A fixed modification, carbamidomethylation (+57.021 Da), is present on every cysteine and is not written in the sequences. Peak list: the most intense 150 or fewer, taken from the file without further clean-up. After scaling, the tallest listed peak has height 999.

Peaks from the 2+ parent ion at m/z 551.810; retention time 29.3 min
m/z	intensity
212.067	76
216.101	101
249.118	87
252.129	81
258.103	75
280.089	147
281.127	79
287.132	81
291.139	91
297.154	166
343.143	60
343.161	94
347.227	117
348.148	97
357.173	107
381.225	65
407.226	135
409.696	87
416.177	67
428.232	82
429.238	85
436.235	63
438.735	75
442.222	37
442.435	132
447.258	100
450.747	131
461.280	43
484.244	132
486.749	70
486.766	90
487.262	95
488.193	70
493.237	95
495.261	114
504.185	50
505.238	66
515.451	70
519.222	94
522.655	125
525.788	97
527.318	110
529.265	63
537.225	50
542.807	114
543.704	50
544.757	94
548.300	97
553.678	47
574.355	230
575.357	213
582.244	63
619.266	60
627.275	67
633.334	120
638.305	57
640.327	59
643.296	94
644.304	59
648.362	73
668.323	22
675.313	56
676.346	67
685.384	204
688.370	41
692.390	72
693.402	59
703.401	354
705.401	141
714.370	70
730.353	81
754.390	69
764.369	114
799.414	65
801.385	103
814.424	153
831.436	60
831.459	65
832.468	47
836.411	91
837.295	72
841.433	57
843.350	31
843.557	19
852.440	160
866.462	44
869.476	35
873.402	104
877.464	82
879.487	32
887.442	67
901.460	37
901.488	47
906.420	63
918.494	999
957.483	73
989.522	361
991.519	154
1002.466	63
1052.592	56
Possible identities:
- IASQELNISK | 99%
Mods: none; Monoisotopic mass: 1101.6030 Da; Bonds covered: 8 of 9; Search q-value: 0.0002; Residues whose order the peaks leave open: S9-K10
Peak annotations:
918.494	y8
989.522	y9
703.401	y6
574.355	y5
685.384	y6-H2O
852.440	b8-NH3
814.424	y7-NH3
407.226	y7-H2O++
450.747	y8-H2O++
347.227	y3
495.261	y9++
542.807	p-H2O++
486.749	y9-NH3++
416.177	ASQE internal
831.459	y7
529.265	b5
832.468	y7 M+1
461.280	y4
901.460	y8-NH3
869.476	b8

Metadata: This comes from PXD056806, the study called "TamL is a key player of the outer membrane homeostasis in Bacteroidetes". The specimen is from Flavobacterium johnsoniae. Cleavage enzyme: trypsin. Recorded on timsTOF Pro.